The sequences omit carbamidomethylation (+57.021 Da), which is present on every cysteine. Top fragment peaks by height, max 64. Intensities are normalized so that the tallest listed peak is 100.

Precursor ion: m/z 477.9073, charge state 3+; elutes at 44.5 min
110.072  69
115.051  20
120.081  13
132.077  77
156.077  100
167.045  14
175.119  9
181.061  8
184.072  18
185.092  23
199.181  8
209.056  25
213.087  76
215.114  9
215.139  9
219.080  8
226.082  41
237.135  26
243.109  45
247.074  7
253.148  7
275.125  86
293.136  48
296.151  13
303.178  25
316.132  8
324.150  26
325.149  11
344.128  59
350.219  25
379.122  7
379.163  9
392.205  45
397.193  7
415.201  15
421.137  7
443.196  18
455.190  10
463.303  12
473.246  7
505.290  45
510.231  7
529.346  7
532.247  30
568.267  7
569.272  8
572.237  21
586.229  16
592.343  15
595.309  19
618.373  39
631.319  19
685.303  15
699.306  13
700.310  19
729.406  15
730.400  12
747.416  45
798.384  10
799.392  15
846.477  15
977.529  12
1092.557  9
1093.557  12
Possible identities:
#1 NQPDMVELLVHH - 99%
Mods: none
Matched intensity: 66%
Bonds covered: 10 of 11
From protein: Ankyrin repeat and SOCS box protein 6 (ASB6, Q9NWX5)
Residues: 114-125
Species: Homo sapiens
Observed mass: 1430.700 Da
What each peak is: [(110.07, "H immonium"), (156.08, "y1"), (185.09, "int(PD-CO)"), (213.09, "int(PD)"), (215.11, "a2"), (219.08, "int(DM-CO)"), (226.08, "b2-NH3"), (237.14, "int(VH)"), (243.11, "b2"), (247.07, "int(DM)"), (253.15, "y4(2+)"), (275.13, "y2-H2O"), (293.14, "y2"), (344.13, "int(PDM)"), (350.22, "int(LVH)"), (392.21, "y3"), (443.20, "int(PDMV)"), (455.19, "b4"), (463.30, "int(LLVH)"), (473.25, "int(MVEL)"), (505.29, "y4"), (572.24, "int(PDMVE)"), (586.23, "b5"), (595.31, "y10(2+)"), (618.37, "y5"), (685.30, "b6"), (729.41, "y6-H2O"), (747.42, "y6"), (846.48, "y7"), (977.53, "y8"), (1092.56, "y9")]

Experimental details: The sample was taken from Homo sapiens. Fragment ions were generated by HCD.